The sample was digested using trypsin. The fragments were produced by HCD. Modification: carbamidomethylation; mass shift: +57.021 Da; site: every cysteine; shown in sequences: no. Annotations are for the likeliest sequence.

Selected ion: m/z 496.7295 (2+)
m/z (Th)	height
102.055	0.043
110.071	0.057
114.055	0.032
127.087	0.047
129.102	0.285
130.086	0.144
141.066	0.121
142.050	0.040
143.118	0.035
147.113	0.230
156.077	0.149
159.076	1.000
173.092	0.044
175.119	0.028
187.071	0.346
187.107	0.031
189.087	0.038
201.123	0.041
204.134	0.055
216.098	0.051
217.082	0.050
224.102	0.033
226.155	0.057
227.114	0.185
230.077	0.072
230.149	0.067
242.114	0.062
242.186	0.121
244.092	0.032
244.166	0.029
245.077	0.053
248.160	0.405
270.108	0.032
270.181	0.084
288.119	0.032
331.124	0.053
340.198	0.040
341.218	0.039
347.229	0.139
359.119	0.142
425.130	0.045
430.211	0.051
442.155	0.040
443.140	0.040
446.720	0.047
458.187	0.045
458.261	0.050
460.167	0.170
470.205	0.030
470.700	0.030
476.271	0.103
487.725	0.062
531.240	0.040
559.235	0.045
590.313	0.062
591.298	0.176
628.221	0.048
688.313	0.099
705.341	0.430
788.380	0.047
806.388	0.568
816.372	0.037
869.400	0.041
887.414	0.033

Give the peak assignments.
147.113,y1
248.160,y2
347.229,y3
476.271,y4
591.298,y5
705.341,y6
806.388,y7
187.071,b2
288.119,b3
129.102,y1-H2O
130.086,y1-NH3
230.149,y2-H2O
458.261,y4-H2O
688.313,y6-NH3
788.380,y7-H2O
430.211,y8-H2O++
270.108,b3-H2O
628.221,b6-H2O
159.076,a2
487.725,parent-H2O++
173.092,AT internal
201.123,VT internal
216.098,TN internal
217.082,DQ[Deamidated]-CO internal
230.077,ND internal
245.077,DQ[Deamidated] internal
331.124,TND internal
359.119,NDQ[Deamidated] internal
458.187,NDQ[Deamidated]V internal
460.167,TNDQ[Deamidated] internal

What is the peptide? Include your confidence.
  DATNDQ[Deamidated]VTK (confident, 98%)

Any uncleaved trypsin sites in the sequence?
Missed sites: 0.

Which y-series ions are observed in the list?
y1, y2, y3, y4, y5, y6 and y7.

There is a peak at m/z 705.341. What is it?
It is y6 at m/z 705.341: the last 6 residues (NDQVTK), charge 1+.